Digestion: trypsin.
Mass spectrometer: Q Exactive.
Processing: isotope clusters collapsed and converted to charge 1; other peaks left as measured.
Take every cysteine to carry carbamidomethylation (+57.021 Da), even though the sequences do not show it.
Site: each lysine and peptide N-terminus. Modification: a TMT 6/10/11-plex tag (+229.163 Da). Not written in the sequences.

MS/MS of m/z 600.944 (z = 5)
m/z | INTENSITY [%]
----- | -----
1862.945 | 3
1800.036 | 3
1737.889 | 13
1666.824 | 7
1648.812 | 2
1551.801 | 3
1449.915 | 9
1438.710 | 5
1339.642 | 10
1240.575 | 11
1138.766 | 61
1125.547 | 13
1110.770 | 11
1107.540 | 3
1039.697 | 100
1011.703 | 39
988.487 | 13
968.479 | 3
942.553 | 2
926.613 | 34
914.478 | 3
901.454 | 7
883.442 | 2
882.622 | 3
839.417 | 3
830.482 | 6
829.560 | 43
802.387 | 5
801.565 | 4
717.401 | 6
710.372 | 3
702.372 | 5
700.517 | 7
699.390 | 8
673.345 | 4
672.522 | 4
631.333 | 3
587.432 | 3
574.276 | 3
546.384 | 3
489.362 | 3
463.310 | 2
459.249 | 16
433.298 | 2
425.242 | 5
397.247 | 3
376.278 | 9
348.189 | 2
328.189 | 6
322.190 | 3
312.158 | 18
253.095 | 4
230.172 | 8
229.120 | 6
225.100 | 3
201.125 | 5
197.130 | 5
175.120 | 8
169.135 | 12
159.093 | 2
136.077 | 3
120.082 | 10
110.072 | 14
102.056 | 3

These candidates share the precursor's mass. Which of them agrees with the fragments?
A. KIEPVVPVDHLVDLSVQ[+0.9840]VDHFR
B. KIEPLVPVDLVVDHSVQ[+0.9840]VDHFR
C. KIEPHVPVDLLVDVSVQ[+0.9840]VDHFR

The answer is B, KIEPLVPVDLVVDHSVQ[+0.9840]VDHFR. For the b and y ions, the match counts are 12 for A, 23 for B and 12 for C.

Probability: 99%
Interpreted peaks: 175.120 = y1, 322.190 = y2, 459.249 = y3, 574.276 = y4, 673.345 = y5, 802.387 = y6, 901.454 = y7, 988.487 = y8, 1125.547 = y9, 1240.575 = y10, 1339.642 = y11, 1438.710 = y12, 1551.801 = y13, 1666.824 = y14, 883.442 = y15 2+, 1862.945 = y16, 587.432 = b1, 700.517 = b2, 829.560 = b3, 926.613 = b4, 1039.697 = b5, 1138.766 = b6, 1449.915 = b9, 1107.540 = y9-H2O, 1648.812 = y14-H2O, 672.522 = a2, 801.565 = a3, 1011.703 = a5, 1110.770 = a6, 169.135 = VP-CO internal, 197.130 = VP internal, 201.125 = DL-CO internal, 225.100 = HS internal, 229.120 = DL internal, 253.095 = DH internal, 312.158 = PVD internal, 328.189 = VDL internal, 425.242 = PVDL internal, 102.056 = imm E, 110.072 = imm H, 120.082 = imm F, 230.172 = intact tag